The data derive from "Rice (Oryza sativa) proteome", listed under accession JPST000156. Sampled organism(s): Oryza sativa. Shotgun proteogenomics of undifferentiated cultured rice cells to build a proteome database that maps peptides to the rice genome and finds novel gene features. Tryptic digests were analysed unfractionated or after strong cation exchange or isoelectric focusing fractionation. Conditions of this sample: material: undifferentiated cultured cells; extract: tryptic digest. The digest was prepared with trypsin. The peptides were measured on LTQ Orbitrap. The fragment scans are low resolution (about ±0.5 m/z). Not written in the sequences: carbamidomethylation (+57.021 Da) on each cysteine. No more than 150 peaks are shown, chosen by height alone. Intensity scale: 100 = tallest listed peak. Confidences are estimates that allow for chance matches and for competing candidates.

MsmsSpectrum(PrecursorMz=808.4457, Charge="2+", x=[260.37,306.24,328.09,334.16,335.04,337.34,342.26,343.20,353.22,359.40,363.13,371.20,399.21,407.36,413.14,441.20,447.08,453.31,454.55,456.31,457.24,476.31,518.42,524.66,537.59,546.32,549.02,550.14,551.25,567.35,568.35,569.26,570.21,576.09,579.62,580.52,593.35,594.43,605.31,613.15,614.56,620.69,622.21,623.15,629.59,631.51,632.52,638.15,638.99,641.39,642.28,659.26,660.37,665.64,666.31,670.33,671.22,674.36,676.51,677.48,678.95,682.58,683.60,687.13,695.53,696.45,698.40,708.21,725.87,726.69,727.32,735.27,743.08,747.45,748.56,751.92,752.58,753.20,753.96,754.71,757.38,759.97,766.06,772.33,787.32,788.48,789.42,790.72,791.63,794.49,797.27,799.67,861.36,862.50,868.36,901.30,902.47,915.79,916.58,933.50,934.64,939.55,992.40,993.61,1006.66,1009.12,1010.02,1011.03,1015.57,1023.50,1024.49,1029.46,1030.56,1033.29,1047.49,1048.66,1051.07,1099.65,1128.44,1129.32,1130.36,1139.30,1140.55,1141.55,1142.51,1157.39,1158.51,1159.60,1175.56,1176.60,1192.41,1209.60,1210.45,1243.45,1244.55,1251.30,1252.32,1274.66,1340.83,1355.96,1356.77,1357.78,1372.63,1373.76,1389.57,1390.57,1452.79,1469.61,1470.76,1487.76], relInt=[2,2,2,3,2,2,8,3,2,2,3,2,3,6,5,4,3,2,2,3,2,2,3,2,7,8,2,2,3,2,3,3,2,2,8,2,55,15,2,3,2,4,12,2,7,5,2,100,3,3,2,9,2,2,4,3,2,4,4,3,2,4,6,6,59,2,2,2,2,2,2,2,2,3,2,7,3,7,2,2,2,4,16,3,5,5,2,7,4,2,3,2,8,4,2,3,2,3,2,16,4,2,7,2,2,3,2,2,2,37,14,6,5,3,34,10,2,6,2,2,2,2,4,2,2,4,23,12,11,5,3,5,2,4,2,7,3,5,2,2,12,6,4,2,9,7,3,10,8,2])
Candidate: LIDVQNKPDWFLK 0.99
Monoisotopic mass: 1614.8770 Da
Mass error: -0.1 ppm
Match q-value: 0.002
Precursor neutral mass: 1614.877 Da
Fragment assignments:
y3: 407.36
y4: 593.35
y5: 708.21
y7: 933.50
y8: 1047.49
y9: 1175.56
y10: 1274.66
y10++: 638.15
y11: 1389.57
y11++: 695.53
b3: 342.26
b4: 441.20
b5: 569.26
b9: 1023.50
b10: 1209.60
b11: 1356.77
b12: 1469.61
y6-H2O: 787.32
y8-H2O: 1029.46
y9-NH3: 1158.51
y11-NH3: 1372.63
b5-H2O: 551.25
b6-NH3: 666.31
b12-NH3: 1452.79
a4: 413.14
y4 isotope: 594.43
y7 isotope: 934.64
b9 isotope: 1024.49
y8 isotope: 1048.66
y9-NH3 isotope: 1159.60
y9 isotope: 1176.60
b10 isotope: 1210.45
b11 isotope: 1357.78
y11-NH3 isotope: 1373.76
y11 isotope: 1390.57
b12 isotope: 1470.76